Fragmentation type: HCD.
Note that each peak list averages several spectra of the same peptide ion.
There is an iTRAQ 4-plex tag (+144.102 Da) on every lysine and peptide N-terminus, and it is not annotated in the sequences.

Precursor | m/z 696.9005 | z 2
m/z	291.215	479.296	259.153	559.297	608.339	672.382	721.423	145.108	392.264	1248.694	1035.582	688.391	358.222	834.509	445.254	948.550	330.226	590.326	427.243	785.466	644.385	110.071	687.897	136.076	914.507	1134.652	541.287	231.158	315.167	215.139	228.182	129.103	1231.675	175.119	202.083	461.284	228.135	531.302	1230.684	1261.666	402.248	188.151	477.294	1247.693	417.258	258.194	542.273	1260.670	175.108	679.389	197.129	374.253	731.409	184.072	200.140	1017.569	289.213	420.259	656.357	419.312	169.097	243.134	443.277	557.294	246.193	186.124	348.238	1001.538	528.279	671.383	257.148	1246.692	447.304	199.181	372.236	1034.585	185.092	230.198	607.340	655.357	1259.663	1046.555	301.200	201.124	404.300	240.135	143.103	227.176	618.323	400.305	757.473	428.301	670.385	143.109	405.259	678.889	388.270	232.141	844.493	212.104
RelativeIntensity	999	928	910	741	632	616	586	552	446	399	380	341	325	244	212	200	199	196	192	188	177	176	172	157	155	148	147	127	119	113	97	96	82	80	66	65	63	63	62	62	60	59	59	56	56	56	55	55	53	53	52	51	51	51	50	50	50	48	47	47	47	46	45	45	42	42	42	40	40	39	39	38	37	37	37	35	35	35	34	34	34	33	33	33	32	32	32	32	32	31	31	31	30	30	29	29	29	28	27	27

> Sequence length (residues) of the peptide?
Residue count: 10.

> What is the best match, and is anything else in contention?
NVSNLLESTK
Estimated confidence: confident, 99%

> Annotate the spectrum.
* 291.215 = y(1)
* 392.264 = y(2)
* 479.296 = y(3)
* 608.339 = y(4)
* 721.423 = y(5)
* 834.509 = y(6)
* 948.550 = y(7)
* 1035.582 = y(8)
* 1134.652 = y(9)
* 259.153 = b(1)
* 358.222 = b(2)
* 445.254 = b(3)
* 559.297 = b(4)
* 672.382 = b(5)
* 785.466 = b(6)
* 914.507 = b(7)
* 1001.538 = b(8)
* 374.253 = y(2)-H2O
* 461.284 = y(3)-H2O
* 590.326 = y(4)-H2O
* 1017.569 = y(8)-H2O
* 427.243 = b(3)-H2O
* 541.287 = b(4)-H2O
* 542.273 = b(4)-NH3
* 655.357 = b(5)-NH3
* 231.158 = a(1)
* 330.226 = a(2)
* 417.258 = a(3)
* 531.302 = a(4)
* 644.385 = a(5)
* 757.473 = a(6)
* 687.897 = p-H2O++
* 688.391 = p-NH3++
* 184.072 = internal SN-H2O
* 199.181 = internal LL-CO
* 200.140 = internal NL-CO
* 202.083 = internal SN
* 215.139 = internal LE-CO
* 227.176 = internal LL
* 228.135 = internal NL
* 243.134 = internal LE
* 315.167 = internal SNL
* 145.108 = cleaved tag

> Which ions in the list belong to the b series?
b1, b2, b3, b4, b5, b6, b7 and b8.